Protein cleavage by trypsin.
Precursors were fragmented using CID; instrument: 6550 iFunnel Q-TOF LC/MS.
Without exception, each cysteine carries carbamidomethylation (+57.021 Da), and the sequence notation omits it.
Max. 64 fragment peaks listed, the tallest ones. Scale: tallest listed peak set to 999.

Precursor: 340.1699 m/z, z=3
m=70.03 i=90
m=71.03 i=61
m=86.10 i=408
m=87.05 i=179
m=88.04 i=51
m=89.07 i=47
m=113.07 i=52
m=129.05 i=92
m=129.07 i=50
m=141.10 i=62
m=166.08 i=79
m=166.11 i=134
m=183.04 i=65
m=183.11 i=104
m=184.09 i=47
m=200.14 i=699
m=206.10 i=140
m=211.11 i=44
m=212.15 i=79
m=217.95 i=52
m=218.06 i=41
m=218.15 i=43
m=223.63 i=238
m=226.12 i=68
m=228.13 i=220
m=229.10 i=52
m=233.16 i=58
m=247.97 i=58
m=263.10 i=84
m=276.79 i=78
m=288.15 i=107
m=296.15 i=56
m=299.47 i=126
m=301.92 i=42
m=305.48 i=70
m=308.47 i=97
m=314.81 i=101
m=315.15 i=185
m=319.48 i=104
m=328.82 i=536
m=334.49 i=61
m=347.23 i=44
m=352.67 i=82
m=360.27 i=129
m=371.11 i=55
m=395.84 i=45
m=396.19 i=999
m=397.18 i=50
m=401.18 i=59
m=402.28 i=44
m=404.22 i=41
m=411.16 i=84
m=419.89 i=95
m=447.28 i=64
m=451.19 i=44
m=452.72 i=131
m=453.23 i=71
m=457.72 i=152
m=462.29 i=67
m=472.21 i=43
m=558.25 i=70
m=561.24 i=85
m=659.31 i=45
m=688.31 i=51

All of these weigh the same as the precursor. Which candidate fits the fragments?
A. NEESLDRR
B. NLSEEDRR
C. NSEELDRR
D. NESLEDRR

Candidate B. Matching b and y ions: 3 for A, 7 for B, 3 for C and 4 for D.

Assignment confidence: confident
What each peak is: 166.11: y2^2, 223.63: y3^2, 288.15: y4^2, 352.67: y5^2, 396.19: y6^2, 452.72: y7^2, 228.13: b2, 558.25: y4-NH3, 211.11: b2-NH3, 87.05: a1, 200.14: a2, 401.18: internal EDR, 86.10: L/I immonium, 88.04: D immonium